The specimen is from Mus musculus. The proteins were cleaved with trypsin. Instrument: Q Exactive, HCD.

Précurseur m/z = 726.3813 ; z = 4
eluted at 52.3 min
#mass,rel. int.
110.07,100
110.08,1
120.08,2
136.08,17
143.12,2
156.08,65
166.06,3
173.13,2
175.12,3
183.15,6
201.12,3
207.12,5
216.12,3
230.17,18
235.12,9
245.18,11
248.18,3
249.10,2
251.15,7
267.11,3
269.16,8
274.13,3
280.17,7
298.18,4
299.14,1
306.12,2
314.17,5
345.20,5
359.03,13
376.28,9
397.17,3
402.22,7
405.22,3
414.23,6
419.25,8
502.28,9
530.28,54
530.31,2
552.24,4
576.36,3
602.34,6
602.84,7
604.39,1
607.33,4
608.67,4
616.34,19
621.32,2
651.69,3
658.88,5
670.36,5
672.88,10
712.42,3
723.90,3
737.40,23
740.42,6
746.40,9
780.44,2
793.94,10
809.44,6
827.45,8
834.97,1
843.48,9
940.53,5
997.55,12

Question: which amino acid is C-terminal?
The residue is histidine (H).

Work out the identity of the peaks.
y(1) +H (156.08), y(2) +L (269.16), b(1) +(tmt)-D (345.20), b(2) +G (402.22), b(3) +Q (530.28), b(5) +PL (740.42), b(6) +S (827.45), b(7) +L (940.53), b(8) +G (997.55), b(10)(2+) +PH (616.34), b(11)(2+) +I (672.88), b(12)(2+) +E (737.40), b(13)(2+) +I (793.94), b(14)(2+) +V (843.48), b(17)(3+) +HEG (670.36), b(19)(3+) +LD (746.40), y(2)-18 (251.15), b(6)-18 (809.44), b(10)-18(2+) (607.33), b(14)-17(2+) (834.97), a(3) (502.28), a(5) (712.42), internal LS-28 (173.13), internal LS (201.12), internal PH-28 (207.12), internal PH (235.12), internal HE-18 (249.10), internal HE (267.11), internal PLS-18 (280.17), internal PLS (298.18), internal LGPH (405.22), Imm-H (110.07), Imm-Y (136.08), whole tag (230.17)

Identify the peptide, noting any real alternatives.
(tmt)-DGQPLSLGPHIEIVHEGLDYYALH
Estimated probability: 99%
Alternative assignments: nothing close

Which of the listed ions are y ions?
y1 and y2.